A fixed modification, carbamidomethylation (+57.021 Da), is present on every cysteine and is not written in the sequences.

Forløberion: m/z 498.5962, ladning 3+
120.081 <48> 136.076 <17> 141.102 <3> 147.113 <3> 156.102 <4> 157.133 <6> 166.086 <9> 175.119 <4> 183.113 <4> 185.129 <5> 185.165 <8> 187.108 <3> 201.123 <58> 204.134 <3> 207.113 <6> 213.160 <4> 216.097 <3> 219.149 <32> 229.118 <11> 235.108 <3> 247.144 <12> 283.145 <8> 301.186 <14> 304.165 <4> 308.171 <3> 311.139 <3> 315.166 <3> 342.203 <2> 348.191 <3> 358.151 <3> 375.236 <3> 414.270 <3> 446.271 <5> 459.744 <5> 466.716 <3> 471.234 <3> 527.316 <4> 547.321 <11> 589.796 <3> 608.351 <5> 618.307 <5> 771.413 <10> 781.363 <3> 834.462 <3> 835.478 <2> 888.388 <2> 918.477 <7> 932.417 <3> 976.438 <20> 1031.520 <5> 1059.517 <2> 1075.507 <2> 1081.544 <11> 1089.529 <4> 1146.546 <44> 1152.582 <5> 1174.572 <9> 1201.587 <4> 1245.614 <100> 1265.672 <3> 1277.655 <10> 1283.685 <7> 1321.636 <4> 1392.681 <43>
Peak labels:
  147.113 y1 +K
  204.134 y2 +G
  301.186 y3 +P
  414.270 y4 +L
  608.351 y6 +GH
  771.413 y7 +Y
  918.477 y8 +F
  459.744 y8^2
  1081.544 y9 +Y
  1152.582 y10 +A
  1265.672 y11 +L
  229.118 b2 +DI
  342.203 b3 +L
  187.108 y2-NH3
  201.123 a2
  308.171 int GHL
  348.191 int LAY
  358.151 int YGH
  471.234 int YGHL
  120.081 imm. F
  136.076 imm. Y
Possible peptides:
* DILAYFYGHLPGK (confidence 99%)
PTMs: none; Molecular formula: C73H104N16O18; Theoretical neutral mass: 1492.7715 Da; Error: -3.1 ppm; Share of listed intensity explained: 34%; Bond coverage: 10 of 12; Order not shown by the fragments: D1-I2, G8-H9

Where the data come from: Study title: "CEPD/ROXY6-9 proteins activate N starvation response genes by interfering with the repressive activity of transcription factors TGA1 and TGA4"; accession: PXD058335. The sample was sourced from Arabidopsis thaliana. The sample: strain: Col-0; material: root; treatment: biotin 150 µM, 1 h; extract: streptavidin pull-down of biotinylated proteins. Protease: trypsin. Source instrument: Q Exactive HF. Processing: isotope clusters collapsed and converted to charge 1; other peaks left as measured.